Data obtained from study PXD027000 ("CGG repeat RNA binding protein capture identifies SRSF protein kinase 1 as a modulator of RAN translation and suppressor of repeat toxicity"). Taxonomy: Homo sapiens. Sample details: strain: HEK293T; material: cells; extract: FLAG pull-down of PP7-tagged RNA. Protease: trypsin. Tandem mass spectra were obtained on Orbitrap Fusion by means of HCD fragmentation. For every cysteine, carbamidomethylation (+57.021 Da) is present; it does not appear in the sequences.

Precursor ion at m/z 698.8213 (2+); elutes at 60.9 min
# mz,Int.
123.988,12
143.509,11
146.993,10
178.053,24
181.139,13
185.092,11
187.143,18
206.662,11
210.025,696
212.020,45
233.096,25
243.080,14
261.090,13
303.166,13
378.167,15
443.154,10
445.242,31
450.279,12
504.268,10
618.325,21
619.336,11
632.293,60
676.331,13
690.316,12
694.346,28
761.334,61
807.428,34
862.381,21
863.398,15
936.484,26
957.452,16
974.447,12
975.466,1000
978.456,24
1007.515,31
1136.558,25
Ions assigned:
* 450.279 = y(3)
* 694.346 = y(5)
* 807.428 = y(6)
* 936.484 = y(7)
* 1007.515 = y(8)
* 504.268 = y(8) 2+
* 1136.558 = y(9)
* 261.090 = b(2)
* 676.331 = y(5)-H2O
* 243.080 = b(2)-H2O
* 443.154 = b(4)-H2O
* 233.096 = a(2)
* 690.316 = parent-NH3 2+
Ranked matches:
* EMEAELEDER(+10.01)K(+8.01) 90%
Modifications: a heavy SILAC label on R10 and a heavy SILAC label on K11
Elemental formula: C43[13C]12H91N9[15N]6O24S
Monoisotopic mass: 1395.6307 Da
Error: -1.9 ppm
Backbone bonds with an ion: 6 of 10
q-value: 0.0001